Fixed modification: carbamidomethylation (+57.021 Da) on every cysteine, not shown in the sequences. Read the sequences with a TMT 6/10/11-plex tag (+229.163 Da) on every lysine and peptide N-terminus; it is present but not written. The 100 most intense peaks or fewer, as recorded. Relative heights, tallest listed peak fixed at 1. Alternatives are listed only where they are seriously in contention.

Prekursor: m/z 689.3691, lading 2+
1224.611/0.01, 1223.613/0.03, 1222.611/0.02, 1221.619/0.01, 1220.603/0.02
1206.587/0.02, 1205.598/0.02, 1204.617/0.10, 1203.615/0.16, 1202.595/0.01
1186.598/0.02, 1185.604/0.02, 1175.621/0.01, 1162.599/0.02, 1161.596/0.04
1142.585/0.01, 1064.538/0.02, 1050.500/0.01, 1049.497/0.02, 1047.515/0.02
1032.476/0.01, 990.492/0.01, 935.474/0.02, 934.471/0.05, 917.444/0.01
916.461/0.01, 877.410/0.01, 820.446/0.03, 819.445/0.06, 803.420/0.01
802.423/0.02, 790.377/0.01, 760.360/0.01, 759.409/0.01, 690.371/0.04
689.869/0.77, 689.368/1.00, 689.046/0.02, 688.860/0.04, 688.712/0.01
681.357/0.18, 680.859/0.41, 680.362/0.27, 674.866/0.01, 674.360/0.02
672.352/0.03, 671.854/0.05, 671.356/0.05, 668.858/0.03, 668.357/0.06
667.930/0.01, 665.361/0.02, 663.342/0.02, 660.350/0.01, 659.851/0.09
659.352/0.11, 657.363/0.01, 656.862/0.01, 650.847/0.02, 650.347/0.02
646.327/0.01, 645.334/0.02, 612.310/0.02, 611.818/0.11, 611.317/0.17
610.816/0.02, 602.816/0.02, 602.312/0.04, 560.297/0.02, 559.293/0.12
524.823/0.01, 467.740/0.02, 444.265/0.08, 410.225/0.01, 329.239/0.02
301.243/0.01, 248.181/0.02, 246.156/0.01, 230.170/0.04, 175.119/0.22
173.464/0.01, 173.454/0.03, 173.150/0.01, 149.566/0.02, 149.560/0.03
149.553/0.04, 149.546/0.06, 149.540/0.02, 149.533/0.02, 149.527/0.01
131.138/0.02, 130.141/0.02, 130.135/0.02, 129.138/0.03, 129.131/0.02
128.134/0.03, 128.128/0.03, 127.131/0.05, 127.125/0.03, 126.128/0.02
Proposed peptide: VDDSSGSIGRR (confidence 99%)
Formula: C52[13C]4H97N18[15N]O21 | Calculated monoisotopic mass: 1376.7211 Da | Bond coverage: 9 of 10 | Protein match: Glycine--tRNA ligase (GARS1, P41250)
Peak identities:
| m/z | ion |
|---|---|
| 126.128 | tag reporter |
| 127.125 | tag reporter |
| 127.131 | tag reporter |
| 128.128 | tag reporter |
| 128.134 | tag reporter |
| 129.131 | tag reporter |
| 129.138 | tag reporter |
| 130.135 | tag reporter |
| 130.141 | tag reporter |
| 131.138 | tag reporter |
| 175.119 | y1 |
| 230.170 | tag ion |
| 301.243 | a1 |
| 329.239 | b1 |
| 410.225 | y8++ |
| 444.265 | b2 |
| 467.740 | y9++ |
| 559.293 | b3 |
| 560.297 | b3 13C |
| 602.312 | b10++ |
| 602.816 | b10++ 13C |
| 646.327 | b4 |
| 680.362 | precursor-H2O++ |
| 680.859 | precursor-NH3++ |
| 681.357 | precursor-NH3++ 13C |
| 689.368 | precursor++ |
| 689.869 | precursor++ 13C |
| 690.371 | precursor++ 13C2 |
| 790.377 | b6 |
| 802.423 | y8-NH3 |
| 803.420 | y8-NH3 13C |
| 819.445 | y8 |
| 820.446 | y8 13C |
| 877.410 | b7 |
| 916.461 | y9-H2O |
| 917.444 | y9-NH3 |
| 934.471 | y9 |
| 935.474 | y9 13C |
| 990.492 | b8 |
| 1032.476 | y10-NH3 |
| 1047.515 | b9 |
| 1049.497 | y10 |
| 1050.500 | y10 13C |
| 1175.621 | a10 |
| 1185.604 | b10-H2O |
| 1186.598 | b10-H2O 13C |
| 1203.615 | b10 |
| 1204.617 | b10 13C |

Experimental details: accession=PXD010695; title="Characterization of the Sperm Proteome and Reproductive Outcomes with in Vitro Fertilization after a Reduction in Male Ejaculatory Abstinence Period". Species of origin: Homo sapiens. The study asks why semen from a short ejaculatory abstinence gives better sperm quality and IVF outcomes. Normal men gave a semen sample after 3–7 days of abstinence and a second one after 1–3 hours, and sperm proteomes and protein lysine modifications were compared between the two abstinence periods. Experimental condition: material: sperm from semen; clinical group: normal. Proteins were subjected to digestion with trypsin. Mass spectrometer Orbitrap Fusion, fragmentation HCD.